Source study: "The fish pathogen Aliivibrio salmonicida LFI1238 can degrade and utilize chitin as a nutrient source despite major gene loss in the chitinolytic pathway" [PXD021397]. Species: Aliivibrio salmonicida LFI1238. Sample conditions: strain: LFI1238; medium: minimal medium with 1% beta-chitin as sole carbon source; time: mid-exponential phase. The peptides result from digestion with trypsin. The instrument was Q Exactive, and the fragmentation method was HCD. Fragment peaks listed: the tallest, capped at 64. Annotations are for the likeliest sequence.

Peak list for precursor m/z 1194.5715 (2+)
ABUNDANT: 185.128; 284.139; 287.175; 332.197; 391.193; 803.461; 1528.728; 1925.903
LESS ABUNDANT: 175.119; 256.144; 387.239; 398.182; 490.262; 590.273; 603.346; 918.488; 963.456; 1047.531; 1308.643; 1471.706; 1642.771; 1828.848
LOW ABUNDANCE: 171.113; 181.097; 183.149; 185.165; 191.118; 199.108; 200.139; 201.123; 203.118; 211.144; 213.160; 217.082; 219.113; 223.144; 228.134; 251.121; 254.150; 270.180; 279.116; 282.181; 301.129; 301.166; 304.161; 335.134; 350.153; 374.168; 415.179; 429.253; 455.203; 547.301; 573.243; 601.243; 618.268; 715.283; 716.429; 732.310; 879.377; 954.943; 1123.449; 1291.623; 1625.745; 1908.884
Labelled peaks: 175.119 y1, 185.128 b2, 185.165 internal LV-CO, 191.118 internal AF-CO, 201.123 internal SI, 213.160 internal LV, 217.082 internal SE, 219.113 internal AF, 251.121 internal FM-CO, 256.144 internal PW-CO, 279.116 internal FM, 284.139 internal PW, 301.129 internal WN, 304.161 y2, 332.197 b3, 335.134 internal NGY, 350.153 internal AFM, 374.168 y3-NH3, 391.193 y3, 398.182 internal PWN, 415.179 internal MPW, 455.203 internal PWNG, 490.262 y4, 603.346 y5, 618.268 internal PWNGY, 716.429 y6, 732.310 internal PWNGYN, 803.461 y7, 918.488 y8, 954.943 y16-NH3++, 963.456 y16++, 1047.531 y9, 1291.623 y11-NH3, 1308.643 y11, 1471.706 y12, 1528.728 y13, 1625.745 y14-NH3, 1642.771 y14, 1828.848 y15, 1908.884 y16-NH3, 1925.903 y16
Proposed peptide: IAFMPWNGYNFEDSILVSER - 0.99
Formula: C110H158N26O32S
Error: +1.2 ppm
Intensity explained: 83%
Cleavages seen: 17 of 19
Protein: DNA-directed RNA polymerase subunit beta (rpoB, B6ENR3)
Location: 802-821
Measured neutral mass: 2387.128 Da
Residues whose order the peaks leave open: I1-A2, N10-F11